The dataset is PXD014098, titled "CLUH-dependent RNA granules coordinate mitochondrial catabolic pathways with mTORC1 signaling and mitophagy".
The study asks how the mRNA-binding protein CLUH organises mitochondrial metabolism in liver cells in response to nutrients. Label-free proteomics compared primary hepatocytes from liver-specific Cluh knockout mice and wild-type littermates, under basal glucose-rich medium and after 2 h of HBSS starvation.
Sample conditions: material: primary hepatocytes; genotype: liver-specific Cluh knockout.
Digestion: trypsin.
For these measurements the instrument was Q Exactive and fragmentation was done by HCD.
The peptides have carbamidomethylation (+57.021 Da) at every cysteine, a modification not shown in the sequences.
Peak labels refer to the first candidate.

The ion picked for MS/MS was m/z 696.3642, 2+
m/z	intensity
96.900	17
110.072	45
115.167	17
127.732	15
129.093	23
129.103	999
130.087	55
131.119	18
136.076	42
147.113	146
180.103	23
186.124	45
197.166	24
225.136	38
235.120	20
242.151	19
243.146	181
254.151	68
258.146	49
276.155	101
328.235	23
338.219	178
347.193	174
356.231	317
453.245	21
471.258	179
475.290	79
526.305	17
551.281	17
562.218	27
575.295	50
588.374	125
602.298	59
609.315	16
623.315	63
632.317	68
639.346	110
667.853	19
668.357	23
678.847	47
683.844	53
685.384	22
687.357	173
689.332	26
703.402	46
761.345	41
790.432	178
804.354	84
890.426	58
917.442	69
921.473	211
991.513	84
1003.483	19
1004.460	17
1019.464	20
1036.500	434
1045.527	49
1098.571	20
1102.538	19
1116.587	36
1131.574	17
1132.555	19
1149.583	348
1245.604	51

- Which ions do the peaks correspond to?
  147.113 (y1 +K), 276.155 (y2 +E), 347.193 (y3 +A), 475.290 (y4 +K), 588.374 (y5 +L), 703.402 (y6 +D), 790.432 (y7 +S), 921.473 (y8 +M), 1036.500 (y9 +D), 1149.583 (y10 +L), 575.295 (y10^2), 639.346 (y11^2 +K), 667.853 (y12^2 +G), 243.146 (b3 +GGK), 356.231 (b4 +L), 471.258 (b5 +D), 602.298 (b6 +M), 689.332 (b7 +S), 804.354 (b8 +D), 917.442 (b9 +L), 1045.527 (b10 +K), 1116.587 (b11 +A), 1245.604 (b12 +E), 623.315 (b12^2), 129.103 (y1-H2O), 130.087 (y1-NH3), 258.146 (y2-H2O), 685.384 (y6-H2O), 1019.464 (y9-NH3), 1131.574 (y10-H2O), 1132.555 (y10-NH3), 225.136 (b3-H2O), 338.219 (b4-H2O), 453.245 (b5-H2O), 1098.571 (b11-H2O), 328.235 (a4), 687.357 (precursor-H2O^2), 186.124 (int GK), 668.357 (y12^2 iso1)

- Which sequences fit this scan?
  GGKLDMSDLKAEK
Match confidence: secure, 99%

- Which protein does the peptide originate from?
  Stearoyl-CoA desaturase 2 (Scd2, P13011), residues 196 to 208 (other genes whose proteins hold it: 2).